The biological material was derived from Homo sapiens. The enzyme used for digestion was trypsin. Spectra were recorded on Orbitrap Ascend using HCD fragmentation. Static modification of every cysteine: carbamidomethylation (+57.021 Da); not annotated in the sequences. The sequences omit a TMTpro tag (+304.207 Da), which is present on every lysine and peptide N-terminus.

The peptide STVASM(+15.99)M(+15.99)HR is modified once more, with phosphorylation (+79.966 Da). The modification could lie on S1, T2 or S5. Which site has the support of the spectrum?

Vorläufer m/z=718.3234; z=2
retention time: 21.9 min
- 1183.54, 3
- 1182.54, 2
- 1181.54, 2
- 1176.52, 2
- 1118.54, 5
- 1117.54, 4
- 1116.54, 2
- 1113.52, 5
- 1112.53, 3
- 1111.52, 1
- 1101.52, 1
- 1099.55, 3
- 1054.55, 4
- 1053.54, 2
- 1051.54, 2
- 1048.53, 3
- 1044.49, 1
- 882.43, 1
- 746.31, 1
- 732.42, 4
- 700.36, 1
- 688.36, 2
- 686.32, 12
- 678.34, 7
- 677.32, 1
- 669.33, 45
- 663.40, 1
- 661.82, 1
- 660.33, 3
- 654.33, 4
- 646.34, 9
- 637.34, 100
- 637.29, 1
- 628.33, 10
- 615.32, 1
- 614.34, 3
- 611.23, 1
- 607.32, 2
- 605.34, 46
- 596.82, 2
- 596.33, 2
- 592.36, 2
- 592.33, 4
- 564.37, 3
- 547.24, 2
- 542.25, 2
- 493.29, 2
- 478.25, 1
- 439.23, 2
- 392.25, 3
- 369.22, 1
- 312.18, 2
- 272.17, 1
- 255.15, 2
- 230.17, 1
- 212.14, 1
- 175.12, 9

Site assignment: S5 (STVAS(+79.97)M(+15.99)M(+15.99)HR). For b(2) at 493.29, b(3) at 592.36 and b(4) at 663.40, S5 gives a match and placement on T2 gives none. For b(1) at 392.25, b(2) at 493.29 and b(3) at 592.36, S5 gives a match and placement on S1 gives none.

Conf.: very strong
Peak identities: 669.33 is parent-H3PO4++; 686.32 is parent-CH4SO++; 175.12 is y(1); 732.42 is b(5)-H3PO4; 564.37 is a(3); 392.25 is b(1); 493.29 is b(2); 542.25 is y(4)-CH4SO; 312.18 is y(2); 592.36 is b(3); 663.40 is b(4); 746.31 is y(6)-H3PO4